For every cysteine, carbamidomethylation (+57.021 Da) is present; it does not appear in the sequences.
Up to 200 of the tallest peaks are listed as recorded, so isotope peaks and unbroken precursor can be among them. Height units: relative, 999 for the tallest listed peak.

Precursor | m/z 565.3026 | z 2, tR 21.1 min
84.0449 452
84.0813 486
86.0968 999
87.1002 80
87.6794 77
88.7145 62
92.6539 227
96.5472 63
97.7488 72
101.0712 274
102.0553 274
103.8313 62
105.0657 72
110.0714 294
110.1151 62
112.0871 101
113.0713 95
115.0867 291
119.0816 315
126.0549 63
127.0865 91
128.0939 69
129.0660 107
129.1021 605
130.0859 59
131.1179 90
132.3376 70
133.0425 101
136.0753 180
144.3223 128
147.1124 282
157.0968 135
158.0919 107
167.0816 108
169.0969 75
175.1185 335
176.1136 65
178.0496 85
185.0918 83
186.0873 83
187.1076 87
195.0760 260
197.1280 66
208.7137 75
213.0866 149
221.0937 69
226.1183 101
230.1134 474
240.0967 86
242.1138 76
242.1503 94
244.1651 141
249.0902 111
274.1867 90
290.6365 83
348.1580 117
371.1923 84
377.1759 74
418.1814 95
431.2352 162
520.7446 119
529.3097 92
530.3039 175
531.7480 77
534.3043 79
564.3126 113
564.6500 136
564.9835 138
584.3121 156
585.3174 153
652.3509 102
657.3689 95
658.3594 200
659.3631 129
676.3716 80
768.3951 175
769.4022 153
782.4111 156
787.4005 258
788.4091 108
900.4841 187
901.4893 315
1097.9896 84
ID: TQLEQVQQR
Match confidence: 99%
Precursor mass error: +1.7 ppm; Bonds covered: 6 of 8; From protein: E3 ubiquitin protein ligase (RNF20, A0A671WVH7); Location: 895-903; Species: Sparus aurata; Residues whose order the peaks leave open: T1-Q2
Fragment annotation: 86.0968 is immonium L/I | 230.1134 is b2 | 84.0449 is immonium E-18 | 175.1185 is y1 | 101.0712 is immonium Q | 102.0553 is immonium E | 787.4005 is y6 | 658.3594 is y5 | 900.4841 is y7 | 530.3039 is y4 | 431.2352 is y3 | 213.0866 is b2-17 | 659.3631 is y5 13C | 788.4091 is y6 13C | 158.0919 is y1-17 | 112.0871 is immonium R-17 | 371.1923 is int. QLE | 87.1002 is immonium L/I 13C

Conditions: Species of origin: Sparus aurata. Experimental condition: material: skin mucus; treatment: hypoxia. Digestion of the proteins employed trypsin. The experiment used Q Exactive as its mass spectrometer.